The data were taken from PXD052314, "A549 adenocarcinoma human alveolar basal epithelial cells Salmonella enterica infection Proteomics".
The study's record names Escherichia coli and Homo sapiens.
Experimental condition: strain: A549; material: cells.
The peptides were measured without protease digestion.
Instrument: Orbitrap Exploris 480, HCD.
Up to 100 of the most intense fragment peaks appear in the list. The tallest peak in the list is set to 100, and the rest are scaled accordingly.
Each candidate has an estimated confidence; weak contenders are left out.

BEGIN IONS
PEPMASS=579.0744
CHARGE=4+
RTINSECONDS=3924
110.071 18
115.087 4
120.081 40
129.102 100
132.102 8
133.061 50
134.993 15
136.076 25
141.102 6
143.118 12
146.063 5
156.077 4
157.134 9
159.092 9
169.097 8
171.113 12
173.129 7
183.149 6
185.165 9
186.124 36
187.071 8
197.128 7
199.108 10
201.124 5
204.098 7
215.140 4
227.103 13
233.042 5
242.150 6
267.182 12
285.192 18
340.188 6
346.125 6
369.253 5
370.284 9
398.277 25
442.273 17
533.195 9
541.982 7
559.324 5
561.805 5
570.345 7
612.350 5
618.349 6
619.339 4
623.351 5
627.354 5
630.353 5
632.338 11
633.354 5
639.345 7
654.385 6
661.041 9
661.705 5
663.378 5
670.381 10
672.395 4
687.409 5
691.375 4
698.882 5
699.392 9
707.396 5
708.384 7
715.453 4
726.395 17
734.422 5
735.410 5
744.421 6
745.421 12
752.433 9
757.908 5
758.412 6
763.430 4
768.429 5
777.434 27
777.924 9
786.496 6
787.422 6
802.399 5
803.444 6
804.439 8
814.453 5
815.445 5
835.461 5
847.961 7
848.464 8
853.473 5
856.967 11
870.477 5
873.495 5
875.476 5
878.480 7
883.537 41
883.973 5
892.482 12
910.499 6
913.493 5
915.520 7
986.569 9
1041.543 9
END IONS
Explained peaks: [(133.061, "y1 +N"), (204.098, "y2 +A"), (804.439, "y7"), (875.476, "y8 +A"), (186.124, "b2 +GK"), (285.192, "b3 +V"), (398.277, "b4 +I"), (654.385, "b13 2+"), (670.381, "b19 3+"), (187.071, "y2-NH3"), (169.097, "b2-NH3"), (267.182, "b3-H2O"), (370.284, "a4"), (340.188, "int(IPE)"), (639.345, "int(PELNGK)"), (120.081, "imm F")]
Plausible peptides:
* GKVIPELNGKLTGMAFRVPTAN	90%
PTMs: none; Formula: C103H173N29O29S; Precursor mass error: +0.4 ppm; Explained intensity: 25%; Cleavages seen: 9 of 21; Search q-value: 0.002; From protein: Glyceraldehyde-3-phosphate dehydrogenase (GAPDH, P04406); Residues: 218-239